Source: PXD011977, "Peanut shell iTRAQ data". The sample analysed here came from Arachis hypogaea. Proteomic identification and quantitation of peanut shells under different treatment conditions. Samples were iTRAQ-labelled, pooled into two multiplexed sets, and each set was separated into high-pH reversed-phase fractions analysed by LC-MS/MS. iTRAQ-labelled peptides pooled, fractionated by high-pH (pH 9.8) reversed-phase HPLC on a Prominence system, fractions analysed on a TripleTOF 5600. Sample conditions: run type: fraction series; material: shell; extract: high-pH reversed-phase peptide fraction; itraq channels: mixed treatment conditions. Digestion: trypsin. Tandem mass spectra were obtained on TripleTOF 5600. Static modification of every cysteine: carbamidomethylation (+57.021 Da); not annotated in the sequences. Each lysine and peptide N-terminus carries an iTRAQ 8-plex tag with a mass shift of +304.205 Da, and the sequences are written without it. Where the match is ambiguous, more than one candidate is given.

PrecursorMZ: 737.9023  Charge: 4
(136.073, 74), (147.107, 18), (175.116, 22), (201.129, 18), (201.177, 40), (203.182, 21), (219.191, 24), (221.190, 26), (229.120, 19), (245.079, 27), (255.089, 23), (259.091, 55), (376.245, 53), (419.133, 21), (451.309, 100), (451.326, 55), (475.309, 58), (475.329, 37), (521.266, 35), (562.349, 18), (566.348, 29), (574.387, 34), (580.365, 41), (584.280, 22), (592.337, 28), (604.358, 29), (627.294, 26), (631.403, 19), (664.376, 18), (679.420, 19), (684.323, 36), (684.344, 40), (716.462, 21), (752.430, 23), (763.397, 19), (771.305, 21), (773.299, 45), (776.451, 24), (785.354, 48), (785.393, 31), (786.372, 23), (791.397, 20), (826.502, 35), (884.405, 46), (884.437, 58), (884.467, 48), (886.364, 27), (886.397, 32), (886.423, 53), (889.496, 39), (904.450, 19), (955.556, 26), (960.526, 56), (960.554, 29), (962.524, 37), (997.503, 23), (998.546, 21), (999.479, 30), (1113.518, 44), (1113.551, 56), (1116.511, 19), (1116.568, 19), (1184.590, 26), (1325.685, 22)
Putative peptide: AVVGEEALSSEDLLYLEFLDK [secure, 99%]
Modifications: only the fixed ones | Formula: C120[13C]14H214N28[15N]2O43 | Theoretical neutral mass: 2947.5891 Da | Bonds covered: 10 of 20 | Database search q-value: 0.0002 | Residues whose order the peaks leave open: L8-L16
Marked peaks: 136.07 [imm Y] | 376.25 [b1] | 451.33 [y1] | 566.35 [y2] | 574.39 [b3] | 631.40 [b4] | 664.38 [y8-17(2+)] | 679.42 [y3] | 826.50 [y4] | 889.50 [b6] | 955.56 [y5] | 960.53 [b7]